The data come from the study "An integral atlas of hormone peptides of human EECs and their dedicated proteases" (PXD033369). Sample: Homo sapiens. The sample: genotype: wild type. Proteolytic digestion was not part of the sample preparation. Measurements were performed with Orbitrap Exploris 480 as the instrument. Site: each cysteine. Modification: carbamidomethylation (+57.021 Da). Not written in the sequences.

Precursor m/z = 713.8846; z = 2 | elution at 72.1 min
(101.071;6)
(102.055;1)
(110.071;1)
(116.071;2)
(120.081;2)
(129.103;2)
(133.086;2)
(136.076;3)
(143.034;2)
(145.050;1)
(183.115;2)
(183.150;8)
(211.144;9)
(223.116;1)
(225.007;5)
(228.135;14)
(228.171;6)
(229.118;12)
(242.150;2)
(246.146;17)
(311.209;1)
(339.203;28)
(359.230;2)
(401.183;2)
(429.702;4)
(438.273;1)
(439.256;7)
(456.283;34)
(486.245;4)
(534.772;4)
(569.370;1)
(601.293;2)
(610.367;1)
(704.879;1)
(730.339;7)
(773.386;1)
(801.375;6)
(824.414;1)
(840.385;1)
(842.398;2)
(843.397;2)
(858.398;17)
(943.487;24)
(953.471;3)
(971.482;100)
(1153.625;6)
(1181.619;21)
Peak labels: 246.146 is y2, 359.230 is y3, 456.283 is y4, 569.370 is y5, 401.183 is b3, 601.293 is b5, 730.339 is b6, 801.375 is b7, 858.398 is b8, 429.702 is b8++, 971.482 is b9, 486.245 is b9++, 534.772 is b10++, 1181.619 is b11, 228.135 is y2-H2O, 229.118 is y2-NH3, 438.273 is y4-H2O, 439.256 is y4-NH3, 840.385 is b8-H2O, 953.471 is b9-H2O, 773.386 is a7, 943.487 is a9, 1153.625 is a11, 704.879 is precursor-H2O++, 183.150 is internal-LP-CO, 211.144 is internal-LP, 242.150 is internal-LQ, 339.203 is internal-PLQ, 101.071 is Imm-Q, 102.055 is Imm-E
Possible peptides: {"REDSLEAGLPLQV": "99%"}
PTMs: none
Mass error: +5.8 ppm
Matched intensity: 91%
From protein: Chromogranin-A (CHGA, P10645)
Position in protein: 399-411
Organism: Homo sapiens
Precursor neutral mass: 1425.755 Da
Order not shown by the fragments: R1-D3, S4-L5, Q12-V13